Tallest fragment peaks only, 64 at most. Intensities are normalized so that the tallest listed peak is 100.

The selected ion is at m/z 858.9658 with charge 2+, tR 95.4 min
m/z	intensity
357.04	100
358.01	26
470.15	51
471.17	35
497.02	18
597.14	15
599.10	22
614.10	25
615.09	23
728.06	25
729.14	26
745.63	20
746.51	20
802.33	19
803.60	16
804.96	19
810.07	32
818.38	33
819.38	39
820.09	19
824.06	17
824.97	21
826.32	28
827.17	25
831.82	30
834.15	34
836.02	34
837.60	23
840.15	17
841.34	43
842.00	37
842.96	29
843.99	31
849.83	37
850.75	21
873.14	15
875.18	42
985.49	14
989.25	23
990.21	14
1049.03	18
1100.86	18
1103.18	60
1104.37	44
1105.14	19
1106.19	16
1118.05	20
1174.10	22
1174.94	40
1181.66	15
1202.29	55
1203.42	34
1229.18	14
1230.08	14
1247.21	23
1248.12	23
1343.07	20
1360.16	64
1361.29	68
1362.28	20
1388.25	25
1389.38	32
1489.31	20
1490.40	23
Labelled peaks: 357.04: y3 +PIK, 470.15: y4 +I, 599.10: y5 +E, 728.06: y6 +E, 875.18: y7 +F, 1103.18: y9 +DI, 1202.29: y10 +V, 1388.25: y11 +W, 1489.31: y12 +T, 614.10: b5, 729.14: b6 +D, 842.00: b7 +I, 989.25: b8 +F, 1247.21: b10 +EE, 497.02: b4-H2O, 597.14: b5-NH3, 824.06: b7-H2O, 1229.18: b10-H2O, 849.83: precursor-H2O++, 358.01: y3 isotope, 990.21: b8 isotope, 1104.37: y9 isotope, 1203.42: y10 isotope, 1490.40: y12 isotope
Assignment: NLTWVDIFEEIPIK
How sure: 99%
Not ruled out: none
Precursor mass error: +2.1 ppm | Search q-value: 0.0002

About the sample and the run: Protein cleavage by trypsin. Fragmentation type: CID. Fragment m/z values are accurate only to about 0.5.